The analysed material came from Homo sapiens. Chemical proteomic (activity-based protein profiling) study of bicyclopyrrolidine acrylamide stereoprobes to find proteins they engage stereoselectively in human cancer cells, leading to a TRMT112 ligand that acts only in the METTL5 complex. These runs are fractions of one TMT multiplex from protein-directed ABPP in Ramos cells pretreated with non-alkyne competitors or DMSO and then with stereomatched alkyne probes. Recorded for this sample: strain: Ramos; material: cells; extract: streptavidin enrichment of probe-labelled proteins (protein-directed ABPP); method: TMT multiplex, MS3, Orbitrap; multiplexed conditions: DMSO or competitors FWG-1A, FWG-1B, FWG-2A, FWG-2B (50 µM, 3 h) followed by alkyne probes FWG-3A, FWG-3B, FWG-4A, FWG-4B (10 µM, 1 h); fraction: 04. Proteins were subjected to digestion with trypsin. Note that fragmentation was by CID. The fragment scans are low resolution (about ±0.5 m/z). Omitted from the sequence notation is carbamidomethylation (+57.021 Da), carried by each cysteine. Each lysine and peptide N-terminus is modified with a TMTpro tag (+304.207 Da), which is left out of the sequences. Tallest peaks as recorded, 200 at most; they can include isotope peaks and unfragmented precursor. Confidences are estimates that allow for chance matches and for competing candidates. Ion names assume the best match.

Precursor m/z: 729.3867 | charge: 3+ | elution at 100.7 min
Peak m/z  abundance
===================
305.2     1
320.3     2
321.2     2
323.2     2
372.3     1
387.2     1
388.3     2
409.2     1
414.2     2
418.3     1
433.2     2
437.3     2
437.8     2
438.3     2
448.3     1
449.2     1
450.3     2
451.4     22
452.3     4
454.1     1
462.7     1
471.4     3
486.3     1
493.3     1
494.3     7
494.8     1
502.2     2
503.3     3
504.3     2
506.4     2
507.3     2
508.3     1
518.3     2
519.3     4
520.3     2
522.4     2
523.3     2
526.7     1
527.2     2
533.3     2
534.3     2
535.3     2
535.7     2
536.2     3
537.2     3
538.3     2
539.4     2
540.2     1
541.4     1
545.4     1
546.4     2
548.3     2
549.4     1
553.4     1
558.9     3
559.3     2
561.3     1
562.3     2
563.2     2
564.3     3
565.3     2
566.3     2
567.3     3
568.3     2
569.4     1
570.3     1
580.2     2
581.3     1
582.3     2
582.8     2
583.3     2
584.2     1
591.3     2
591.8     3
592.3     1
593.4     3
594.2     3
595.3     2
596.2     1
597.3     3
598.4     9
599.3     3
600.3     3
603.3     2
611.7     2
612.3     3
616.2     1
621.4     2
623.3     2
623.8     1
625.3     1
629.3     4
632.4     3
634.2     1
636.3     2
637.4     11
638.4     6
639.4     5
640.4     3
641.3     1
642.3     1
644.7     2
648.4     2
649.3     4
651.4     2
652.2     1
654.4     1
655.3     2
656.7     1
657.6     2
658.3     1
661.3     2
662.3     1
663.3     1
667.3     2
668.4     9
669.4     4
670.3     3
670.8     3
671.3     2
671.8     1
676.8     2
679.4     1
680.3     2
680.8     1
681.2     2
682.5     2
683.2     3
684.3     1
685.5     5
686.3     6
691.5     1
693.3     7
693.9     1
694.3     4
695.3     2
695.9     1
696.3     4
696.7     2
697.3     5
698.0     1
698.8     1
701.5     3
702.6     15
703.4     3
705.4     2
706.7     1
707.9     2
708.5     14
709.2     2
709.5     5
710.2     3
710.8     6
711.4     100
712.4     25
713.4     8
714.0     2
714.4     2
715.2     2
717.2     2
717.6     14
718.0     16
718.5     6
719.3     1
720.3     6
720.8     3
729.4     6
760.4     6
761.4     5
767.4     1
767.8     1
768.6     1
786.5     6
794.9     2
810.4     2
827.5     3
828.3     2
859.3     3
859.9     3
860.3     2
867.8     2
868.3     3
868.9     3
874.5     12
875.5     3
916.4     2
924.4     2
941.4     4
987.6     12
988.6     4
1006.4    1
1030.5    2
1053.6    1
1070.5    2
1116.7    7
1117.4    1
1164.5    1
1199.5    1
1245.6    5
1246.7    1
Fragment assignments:
451.4  y1 +K
598.4  y2 +M(ox)
827.5  y4 +ND
941.4  y5 +N
503.3  b2 +VV
632.4  b3 +E
874.5  b5 +EL
987.6  b6 +I
1116.7  b7 +E
1245.6  b8 +E
452.3  y1 isotope
599.3  y2 isotope
828.3  y4 isotope
875.5  b5 isotope
988.6  b6 isotope
1246.7  b8 isotope
Suggested sequence: VVEELIEENNDM(ox)K (99%)
Formula: C81[13C]14H158N18[15N]4O33S; Calculated monoisotopic mass: 2185.1433 Da; Error: -2.3 ppm; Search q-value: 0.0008; Precursor neutral mass: 2185.138 Da; Order not shown by the fragments: V1-V2, E4-L5, N10-D11